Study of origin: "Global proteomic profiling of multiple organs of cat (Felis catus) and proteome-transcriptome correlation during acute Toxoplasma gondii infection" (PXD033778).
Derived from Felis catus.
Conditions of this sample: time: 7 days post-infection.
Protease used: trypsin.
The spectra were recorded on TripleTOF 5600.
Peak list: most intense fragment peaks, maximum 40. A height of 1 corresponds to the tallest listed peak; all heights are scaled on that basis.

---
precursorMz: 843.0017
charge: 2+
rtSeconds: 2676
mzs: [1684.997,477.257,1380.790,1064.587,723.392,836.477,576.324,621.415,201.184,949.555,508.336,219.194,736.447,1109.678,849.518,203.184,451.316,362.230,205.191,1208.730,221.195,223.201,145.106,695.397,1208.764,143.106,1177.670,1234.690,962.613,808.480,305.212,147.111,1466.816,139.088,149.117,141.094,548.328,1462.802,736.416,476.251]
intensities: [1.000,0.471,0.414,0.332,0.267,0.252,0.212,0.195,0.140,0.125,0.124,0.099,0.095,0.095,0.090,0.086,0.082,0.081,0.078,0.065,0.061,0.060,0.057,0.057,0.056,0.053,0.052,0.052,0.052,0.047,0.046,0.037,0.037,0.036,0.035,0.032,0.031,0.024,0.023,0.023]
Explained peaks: 451.316 y1 +K(+304.21); 508.336 y2 +G; 621.415 y3 +L; 736.447 y4 +D; 962.613 y6 +LL; 1109.678 y7 +F; 362.230 b1 +(+304.21)-G; 477.257 b2 +D; 576.324 b3 +V; 723.392 b4 +F; 836.477 b5 +L; 949.555 b6 +L; 1064.587 b7 +D; 1177.670 b8 +L; 1234.690 b9 +G; 548.328 a3; 695.397 a4; 808.480 a5; 1684.997 precursor; 305.212 tag ion
First choice: (+304.21)-GDVFLLDLGK(+304.21)
Conf.: 0.99
Modifications: an iTRAQ 8-plex tag on the N-terminus and an iTRAQ 8-plex tag on K10; Formula: C64[13C]14H129N17[15N]2O21; Theoretical neutral mass: 1684.0021 Da; Mass error: -7.8 ppm; Share of listed intensity explained: 71%; Bond coverage: 9 of 9; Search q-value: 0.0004; Precursor neutral mass: 1683.989 Da; Order not shown by the fragments: none